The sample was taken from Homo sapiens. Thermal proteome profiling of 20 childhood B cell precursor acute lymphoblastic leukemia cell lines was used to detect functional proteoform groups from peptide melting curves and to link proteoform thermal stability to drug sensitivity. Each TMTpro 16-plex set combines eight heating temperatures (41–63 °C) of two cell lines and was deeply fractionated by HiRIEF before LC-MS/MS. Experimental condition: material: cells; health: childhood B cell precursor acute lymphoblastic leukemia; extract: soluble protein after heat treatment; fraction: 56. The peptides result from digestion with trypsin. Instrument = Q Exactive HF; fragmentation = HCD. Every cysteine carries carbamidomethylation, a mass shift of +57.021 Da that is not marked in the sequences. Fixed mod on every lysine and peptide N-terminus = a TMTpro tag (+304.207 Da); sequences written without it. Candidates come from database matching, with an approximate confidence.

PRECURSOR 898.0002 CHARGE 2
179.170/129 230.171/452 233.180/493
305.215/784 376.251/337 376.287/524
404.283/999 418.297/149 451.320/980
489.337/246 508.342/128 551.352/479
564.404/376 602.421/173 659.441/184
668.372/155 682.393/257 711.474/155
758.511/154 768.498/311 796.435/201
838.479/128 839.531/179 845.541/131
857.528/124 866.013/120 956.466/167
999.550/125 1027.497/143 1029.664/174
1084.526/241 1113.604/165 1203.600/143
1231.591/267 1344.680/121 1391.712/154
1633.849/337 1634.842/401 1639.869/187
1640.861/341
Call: VFMNCAGFLK
Confidence: very strong
Next best: nothing close
PTMs: only the fixed ones; Molecular formula: C70[13C]14H133N15[15N]4O19S2; Theoretical neutral mass: 1793.9818 Da; Error: +2.3 ppm; Intensity explained: 59%; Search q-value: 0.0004; Source protein: Transcription elongation factor SPT6 (SUPT6H, Q7KZ85); Location: 1027-1036; Taxon: Homo sapiens; Precursor neutral mass: 1793.986 Da; Stretches of unproven order: none
Matched peaks:
305.215 → intact tag
376.287 → a1
404.283 → b1
451.320 → y1
551.352 → b2
564.404 → y2
682.393 → b3
711.474 → y3
768.498 → y4
796.435 → b4
839.531 → y5
956.466 → b5
1027.497 → b6
1084.526 → b7
1113.604 → y7
1203.600 → a8
1231.591 → b8
1344.680 → b9
1391.712 → y9